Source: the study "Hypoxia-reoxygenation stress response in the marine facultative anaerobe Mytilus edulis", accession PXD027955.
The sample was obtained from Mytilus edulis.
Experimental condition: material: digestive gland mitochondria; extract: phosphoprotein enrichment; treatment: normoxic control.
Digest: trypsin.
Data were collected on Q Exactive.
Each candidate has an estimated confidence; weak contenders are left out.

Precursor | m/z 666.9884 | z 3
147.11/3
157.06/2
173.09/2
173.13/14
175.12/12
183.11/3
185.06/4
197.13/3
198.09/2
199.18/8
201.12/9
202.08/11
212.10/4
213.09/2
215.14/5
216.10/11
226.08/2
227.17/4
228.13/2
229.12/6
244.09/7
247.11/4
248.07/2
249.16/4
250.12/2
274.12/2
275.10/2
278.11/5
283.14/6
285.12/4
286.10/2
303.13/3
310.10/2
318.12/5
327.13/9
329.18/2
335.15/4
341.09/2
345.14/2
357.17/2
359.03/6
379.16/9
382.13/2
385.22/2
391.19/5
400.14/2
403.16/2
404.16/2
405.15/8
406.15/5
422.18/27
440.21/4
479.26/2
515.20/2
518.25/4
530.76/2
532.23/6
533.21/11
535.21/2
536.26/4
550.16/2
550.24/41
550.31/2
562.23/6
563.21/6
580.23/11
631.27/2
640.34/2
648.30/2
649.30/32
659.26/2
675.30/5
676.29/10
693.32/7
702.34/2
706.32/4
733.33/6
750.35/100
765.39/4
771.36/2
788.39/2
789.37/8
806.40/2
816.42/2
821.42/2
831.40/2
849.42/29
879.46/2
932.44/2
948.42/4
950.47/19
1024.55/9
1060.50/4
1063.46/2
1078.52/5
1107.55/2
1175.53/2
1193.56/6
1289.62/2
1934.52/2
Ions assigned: {"y6": 750.35, "y4": 550.24, "y5": 649.30, "y7": 849.42, "y3": 422.18, "y8": 950.47, "int TV-28": 173.13, "y1": 175.12, "b2": 202.08, "int NT": 216.10, "y4-17": 533.21, "b5": 580.23, "b6-17": 676.29, "int DQT-18": 327.13, "int TV": 201.12, "int TNY": 379.16, "int LL-28": 199.18, "y3-17": 405.15, "b7-17": 789.37, "b6": 693.32, "int DQ": 244.09, "y6-17": 733.33, "b5-17": 563.21, "int LD": 229.12, "b5-18": 562.23, "y4-18": 532.23, "y10": 1193.56, "y2-17": 318.12, "b6-18": 675.30, "int NY": 278.11, "y9": 1078.52, "int NYL": 391.19, "int LL": 227.17, "b2-17": 185.06, "y2": 335.15, "b3-18": 285.12, "y9-18": 1060.50, "b3": 303.13, "int TV-18": 183.11, "y7-18": 831.40, "b7-18": 788.39, "int NY-28": 250.12, "int NT-18": 198.09, "int QTV": 329.18, "b3-17": 286.10, "b4-17": 400.14, "int LDQ": 357.17, "y10-18": 1175.53, "b7": 806.40, "y11-17": 1289.62, "int SC(+57.02)": 248.07, "int VQ": 228.13, "int DQT": 345.14, "y9-18(2+)": 530.76}
Top candidate: SNTNYLLDQTVTVQSC(+57.02)R [almost certain]
Mods: carbamidomethylation on C16
Chemical formula: C82H135N25O31S
Monoisotopic mass: 1997.9477 Da
Intensity explained: 79%
Cleavages seen: 14 of 16
Species: Mytilus edulis
Precursor neutral mass: 1997.943 Da